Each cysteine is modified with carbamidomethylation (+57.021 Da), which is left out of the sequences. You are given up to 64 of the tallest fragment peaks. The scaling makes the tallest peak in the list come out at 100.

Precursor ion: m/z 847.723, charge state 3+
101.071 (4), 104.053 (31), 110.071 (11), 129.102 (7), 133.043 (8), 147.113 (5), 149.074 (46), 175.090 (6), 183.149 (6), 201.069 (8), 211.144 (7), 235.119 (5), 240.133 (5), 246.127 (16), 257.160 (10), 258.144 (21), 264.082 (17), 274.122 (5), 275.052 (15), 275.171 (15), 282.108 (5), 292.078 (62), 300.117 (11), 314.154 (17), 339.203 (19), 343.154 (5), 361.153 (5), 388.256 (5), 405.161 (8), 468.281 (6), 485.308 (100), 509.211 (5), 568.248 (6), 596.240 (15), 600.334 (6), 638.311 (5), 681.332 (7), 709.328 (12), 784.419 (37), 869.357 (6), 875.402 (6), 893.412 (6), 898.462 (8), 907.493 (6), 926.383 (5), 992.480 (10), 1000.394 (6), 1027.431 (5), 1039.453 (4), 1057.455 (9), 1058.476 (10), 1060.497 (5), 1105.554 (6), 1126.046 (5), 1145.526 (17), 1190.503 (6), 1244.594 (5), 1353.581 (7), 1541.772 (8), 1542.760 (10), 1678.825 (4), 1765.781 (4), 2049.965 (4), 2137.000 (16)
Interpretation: MCLSANGEHPSLVSCNPSDPLQK - 99%
Formula: C104H169N31O37S3
Theoretical neutral mass: 2540.1458 Da
Intensity explained: 67%
Bonds covered: 14 of 22
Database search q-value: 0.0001
Order taken from the database: M1-C2, A5-E8, P10-L12, S14-C15, P17-S18
Fragment annotation: 101.07 imm(Q), 104.05 imm(M), 110.07 imm(H), 129.10 y1-H2O, 133.04 imm(C(cam)), 147.11 y1, 183.15 PL-CO internal, 211.14 PL internal, 235.12 HP internal, 246.13 CL-CO internal, 257.16 y2-H2O, 258.14 y2-NH3, 264.08 a2, 274.12 CL internal, 275.17 y2, 282.11 PSD-H2O internal, 292.08 b2, 300.12 PSD internal, 339.20 PLQ internal, 361.15 CLS internal, 388.26 y3, 405.16 b3, 468.28 y4-NH3, 485.31 y4, 600.33 y5, 638.31 PSDPLQ internal, 784.42 y7, 898.46 y8, 1000.39 b9, 1060.50 y20-NH3 2+, 1145.53 y10, 1244.59 y11, 1541.77 y14, 1678.83 y15, 2049.97 y19, 2137.00 y20

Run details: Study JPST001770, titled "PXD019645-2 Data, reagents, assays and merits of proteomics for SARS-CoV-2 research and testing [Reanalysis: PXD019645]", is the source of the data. For digestion, trypsin was used. Acquisition was done on Orbitrap Fusion Lumos.